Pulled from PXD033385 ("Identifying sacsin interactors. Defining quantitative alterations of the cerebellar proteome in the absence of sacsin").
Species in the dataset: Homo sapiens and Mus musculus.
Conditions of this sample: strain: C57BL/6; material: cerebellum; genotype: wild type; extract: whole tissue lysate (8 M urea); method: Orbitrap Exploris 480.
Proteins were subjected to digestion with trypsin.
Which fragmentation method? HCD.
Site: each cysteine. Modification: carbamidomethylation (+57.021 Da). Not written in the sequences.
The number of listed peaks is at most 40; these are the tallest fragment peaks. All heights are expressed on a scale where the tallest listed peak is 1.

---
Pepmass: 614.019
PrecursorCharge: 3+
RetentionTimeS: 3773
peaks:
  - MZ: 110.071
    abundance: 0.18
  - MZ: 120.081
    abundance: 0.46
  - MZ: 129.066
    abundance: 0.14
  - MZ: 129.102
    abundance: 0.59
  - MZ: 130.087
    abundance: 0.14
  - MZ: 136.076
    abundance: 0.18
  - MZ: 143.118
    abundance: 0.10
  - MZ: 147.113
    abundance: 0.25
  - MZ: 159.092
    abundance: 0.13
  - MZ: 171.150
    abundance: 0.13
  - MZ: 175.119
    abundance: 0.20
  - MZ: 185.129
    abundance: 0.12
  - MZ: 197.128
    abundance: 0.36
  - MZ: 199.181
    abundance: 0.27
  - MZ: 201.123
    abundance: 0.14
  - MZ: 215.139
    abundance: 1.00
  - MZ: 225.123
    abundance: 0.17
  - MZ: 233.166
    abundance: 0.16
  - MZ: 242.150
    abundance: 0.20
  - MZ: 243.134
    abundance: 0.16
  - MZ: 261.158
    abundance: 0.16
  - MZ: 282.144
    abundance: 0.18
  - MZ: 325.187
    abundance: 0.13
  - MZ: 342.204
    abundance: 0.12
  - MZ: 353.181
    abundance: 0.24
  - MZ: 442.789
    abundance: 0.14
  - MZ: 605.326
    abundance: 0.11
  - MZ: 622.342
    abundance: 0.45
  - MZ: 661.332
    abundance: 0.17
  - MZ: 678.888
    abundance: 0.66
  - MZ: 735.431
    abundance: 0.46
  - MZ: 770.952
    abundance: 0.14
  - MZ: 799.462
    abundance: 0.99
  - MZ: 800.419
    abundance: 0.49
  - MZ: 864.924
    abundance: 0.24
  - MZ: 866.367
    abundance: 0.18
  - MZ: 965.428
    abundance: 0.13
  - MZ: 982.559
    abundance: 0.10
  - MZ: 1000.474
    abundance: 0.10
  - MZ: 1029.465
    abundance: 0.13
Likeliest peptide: EIGALLQQLREQWKK, probability 90%
Modified residues: none | Molecular formula: C83H138N24O23 | Bonds covered: 6 of 14 | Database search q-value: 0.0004 | Neutral mass: 1839.035 Da | Order not shown by the fragments: E1-I2, Q7-K14
Interpreted peaks: y1 147.11, y9 2+ 622.34, y10 2+ 678.89, y11 2+ 735.43, y12 2+ 770.95, y13 2+ 799.46, b2 243.13, y1-H2O 129.10, y1-NH3 130.09, b2-H2O 225.12, b3-H2O 282.14, b4-H2O 353.18, a2 215.14, int(GA) 129.07, int(AL) 185.13, int(LQ) 242.15, imm. W 159.09